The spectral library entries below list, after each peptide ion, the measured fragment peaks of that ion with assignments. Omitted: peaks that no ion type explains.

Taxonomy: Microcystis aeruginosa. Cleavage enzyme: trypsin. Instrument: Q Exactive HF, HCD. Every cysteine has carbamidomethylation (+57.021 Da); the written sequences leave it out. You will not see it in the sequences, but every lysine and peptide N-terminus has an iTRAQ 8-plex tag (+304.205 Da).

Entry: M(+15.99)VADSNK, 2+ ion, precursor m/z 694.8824
305.209	42	whole tag
433.306	8	y1-18
451.316	39	y1
452.246	53	b1
487.315	26	b2-64
523.319	11	a2
551.312	17	b2
558.353	18	b3-64
565.359	11	y2
622.351	11	b3
652.392	42	y3
662.885	100	precursor-64^2+
673.380	35	b4-64
685.880	7	precursor-18^2+
737.377	14	b4
767.414	11	y4
838.452	27	y5
937.519	27	y6
Assignment confidence: 99%

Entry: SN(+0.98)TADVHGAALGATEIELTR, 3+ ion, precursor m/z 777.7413
110.071	92	imm. H
112.087	10	imm. R-17
158.092	14	y1-17
175.119	47	y1
258.156	72	y2-18
344.180	100	int(TEI)
392.240	15	b1
507.270	26	b2
515.756	16	b7^2+
544.266	34	b8^2+
579.785	16	b9^2+
794.378	46	b5
893.445	24	b6
989.522	15	y9
Assignment confidence: 98%

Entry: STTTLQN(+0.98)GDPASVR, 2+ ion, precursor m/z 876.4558
141.102	1	int(PA-28)
158.092	2	y1-17
169.097	3	int(PA)
175.119	13	y1
187.107	2	int(SV)
238.117	2	int(PAS-18)
256.129	3	int(PAS)
274.187	2	y2
344.192	2	y3-17
355.198	2	int(PASV)
361.220	1	y3
392.239	4	b1
493.291	2	b2
511.299	4	y5-18
512.282	6	y5-17
529.309	100	y5
594.336	2	b3
677.372	2	b4-18
695.380	4	b4
701.357	16	y7
780.470	1	a5
808.467	4	b5
816.383	4	y8
936.522	6	b6
1051.552	7	b7
1205.580	1	b9-18
1223.602	10	b9
Assignment confidence: 99%